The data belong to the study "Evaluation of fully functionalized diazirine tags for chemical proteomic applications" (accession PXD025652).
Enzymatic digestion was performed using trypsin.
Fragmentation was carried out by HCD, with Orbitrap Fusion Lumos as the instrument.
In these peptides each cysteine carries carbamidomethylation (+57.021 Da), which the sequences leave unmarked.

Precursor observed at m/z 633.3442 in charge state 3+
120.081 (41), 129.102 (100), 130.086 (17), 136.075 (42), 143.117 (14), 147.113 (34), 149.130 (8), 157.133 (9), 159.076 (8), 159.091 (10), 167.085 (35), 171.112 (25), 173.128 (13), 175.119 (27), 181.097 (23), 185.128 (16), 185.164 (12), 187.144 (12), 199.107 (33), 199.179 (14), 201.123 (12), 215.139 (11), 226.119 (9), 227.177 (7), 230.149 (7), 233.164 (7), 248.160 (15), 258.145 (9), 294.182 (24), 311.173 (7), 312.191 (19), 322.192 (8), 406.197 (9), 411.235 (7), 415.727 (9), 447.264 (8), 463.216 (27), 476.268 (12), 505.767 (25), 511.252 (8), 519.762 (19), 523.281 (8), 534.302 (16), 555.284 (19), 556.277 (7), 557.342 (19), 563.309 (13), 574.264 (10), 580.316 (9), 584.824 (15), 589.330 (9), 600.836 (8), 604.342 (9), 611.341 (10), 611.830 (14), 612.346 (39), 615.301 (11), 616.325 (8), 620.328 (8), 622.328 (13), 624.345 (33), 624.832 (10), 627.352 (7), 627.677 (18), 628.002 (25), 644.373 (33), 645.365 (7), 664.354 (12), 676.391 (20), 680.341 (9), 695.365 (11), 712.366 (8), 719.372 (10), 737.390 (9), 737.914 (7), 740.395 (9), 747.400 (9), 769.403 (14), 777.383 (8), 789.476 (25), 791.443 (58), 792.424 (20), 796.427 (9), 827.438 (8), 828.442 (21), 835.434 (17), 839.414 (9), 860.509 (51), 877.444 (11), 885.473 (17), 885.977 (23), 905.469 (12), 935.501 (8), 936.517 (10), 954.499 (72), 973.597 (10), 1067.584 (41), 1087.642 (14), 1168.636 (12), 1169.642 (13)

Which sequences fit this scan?
KNGGLGHM(+15.99)NIALLSDLTK
Assignment confidence: 99%

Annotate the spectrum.
y1-H2O 129.102, y1-NH3 130.086, y1 147.113, b2-NH3 226.119, y2-H2O 230.149, y2 248.160, b8 2+ 406.197, b9 2+ 463.216, y4 476.268, b10-NH3 2+ 511.252, b10 2+ 519.762, b11 2+ 555.284, y5 563.309, b12 2+ 611.830, parent-H2O 3+ 627.352, parent-NH3 3+ 627.677, b7 664.354, y6 676.391, b15 2+ 769.403, y7 789.476, y16 2+ 828.442, y8 860.509, y17 2+ 885.473, y17 2+ 13C 885.977, y9 973.597, y10 1087.642

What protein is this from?
Thioredoxin-dependent peroxide reductase, mitochondrial (PRDX3, P30048), residues 149 to 166.

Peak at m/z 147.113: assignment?
m/z 147.113, ion y1, the last residue (K), charge 1+.

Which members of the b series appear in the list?
b7, b8, b9, b10, b11, b12 and b15.